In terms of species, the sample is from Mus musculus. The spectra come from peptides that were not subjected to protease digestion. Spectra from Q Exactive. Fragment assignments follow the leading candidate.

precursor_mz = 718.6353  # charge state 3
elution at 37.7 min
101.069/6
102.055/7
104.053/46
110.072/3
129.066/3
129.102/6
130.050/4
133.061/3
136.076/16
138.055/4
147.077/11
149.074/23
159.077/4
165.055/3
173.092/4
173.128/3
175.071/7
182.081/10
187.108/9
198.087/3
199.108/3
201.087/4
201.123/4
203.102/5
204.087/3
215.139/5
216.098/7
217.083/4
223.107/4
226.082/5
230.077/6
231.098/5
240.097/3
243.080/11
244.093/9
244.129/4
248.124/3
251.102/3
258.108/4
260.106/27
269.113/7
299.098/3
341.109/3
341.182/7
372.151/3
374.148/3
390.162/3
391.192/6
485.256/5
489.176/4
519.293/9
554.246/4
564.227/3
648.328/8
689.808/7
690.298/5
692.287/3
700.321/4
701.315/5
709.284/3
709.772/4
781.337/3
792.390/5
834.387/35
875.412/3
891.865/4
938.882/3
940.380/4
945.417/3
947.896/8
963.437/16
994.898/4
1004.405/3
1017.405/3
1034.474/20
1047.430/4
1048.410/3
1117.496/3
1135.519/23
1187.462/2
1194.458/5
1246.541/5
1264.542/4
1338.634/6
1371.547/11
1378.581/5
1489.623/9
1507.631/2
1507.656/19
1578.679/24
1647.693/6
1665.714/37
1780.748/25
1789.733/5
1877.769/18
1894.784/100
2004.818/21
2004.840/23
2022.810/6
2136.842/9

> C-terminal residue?
S, serine.

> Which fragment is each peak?
* 391.192 = y3
* 519.293 = y4
* 648.328 = y5
* 834.387 = y7
* 963.437 = y8
* 1034.474 = y9
* 1135.519 = y10
* 1264.542 = y11
* 689.808 = y12^2
* 1507.656 = y13
* 1578.679 = y14
* 1665.714 = y15
* 1780.748 = y16
* 1894.784 = y17
* 947.896 = y17^2
* 260.106 = b2
* 374.148 = b3
* 489.176 = b4
* 217.083 = y2-H2O
* 945.417 = y8-H2O
* 1117.496 = y10-H2O
* 1246.541 = y11-H2O
* 1489.623 = y13-H2O
* 781.337 = y14-NH3^2
* 1647.693 = y15-H2O
* 1877.769 = y17-NH3
* 938.882 = y17-H2O^2
* 2004.840 = y18-H2O
* 243.080 = b2-NH3
* 159.077 = int(SA)
* 173.092 = int(TA)
* 201.087 = int(AE)
* 203.102 = int(ET-CO)
* 216.098 = int(EN-CO)
* 226.082 = int(EN-H2O)
* 230.077 = int(ND)
* 231.098 = int(ET)
* 240.097 = int(AEG-H2O)
* 244.093 = int(EN)
* 258.108 = int(AEG)
* 102.055 = immonium E
* 104.053 = immonium M

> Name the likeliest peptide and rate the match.
- MQNDSAENETAEGEEKRES (99%)